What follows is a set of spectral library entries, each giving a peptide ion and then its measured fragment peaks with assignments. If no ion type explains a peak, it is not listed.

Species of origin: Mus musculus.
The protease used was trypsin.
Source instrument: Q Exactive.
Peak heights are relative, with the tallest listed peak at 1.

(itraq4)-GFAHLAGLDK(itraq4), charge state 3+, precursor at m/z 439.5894
760.470/0.024 [y6] 647.386/0.203 [y5] 576.348/0.212 [y4] 557.296/0.243 [b4] 529.301/0.289 [a4]
519.327/0.057 [y3] 420.236/1.000 [b3] 406.242/0.190 [y2] 392.242/0.184 [a3] 371.210/0.016 [b6^2]
349.199/0.263 [b2] 335.693/0.034 [b5^2] 321.203/0.086 [a2] 291.215/0.663 [y1] 279.151/0.326 [b4^2]
242.150/0.021 [int(LAG)] 202.130/0.047 [b1] 185.129/0.016 [int(LA)] 157.134/0.030 [int(LA-CO)] 145.108/0.091 [cleaved tag]
120.081/0.037 [immonium F] 110.071/0.555 [immonium H]
Certainty: 99%

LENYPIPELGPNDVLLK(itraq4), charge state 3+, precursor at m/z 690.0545
1112.681/0.088 [y9] 999.597/0.266 [y8] 942.574/0.192 [y7] 845.521/0.112 [y6] 731.481/0.154 [y5]
730.377/0.084 [b6] 669.892/0.087 [y11^2] 617.293/0.066 [b5] 616.450/0.245 [y4] 520.241/0.094 [b4]
517.383/0.757 [y3] 492.245/0.161 [a4] 471.791/0.068 [y7^2] 426.199/0.082 [int(PNDV)] 404.299/0.832 [y2]
397.208/0.074 [int(PELG)] 384.151/0.189 [int(GPND)] 375.166/0.095 [int(NYP)] 357.177/0.342 [b3] 340.186/0.236 [int(IPE)]
327.129/0.237 [int(PND)] 291.215/1.000 [y1] 278.113/0.061 [int(NY)] 261.123/0.056 [int(YP)] 250.119/0.168 [int(NY-CO)]
244.093/0.076 [int(EN)] 243.134/0.355 [b2] 227.103/0.590 [int(PE)] 215.139/0.242 [a2] 212.104/0.088 [int(PN)]
211.144/0.117 [int(PI)] 199.108/0.240 [int(PE-CO)] 183.149/0.237 [int(PI-CO)] 145.109/0.138 [cleaved tag] 136.076/0.173 [immonium Y]
102.055/0.076 [immonium E]
Certainty: 99%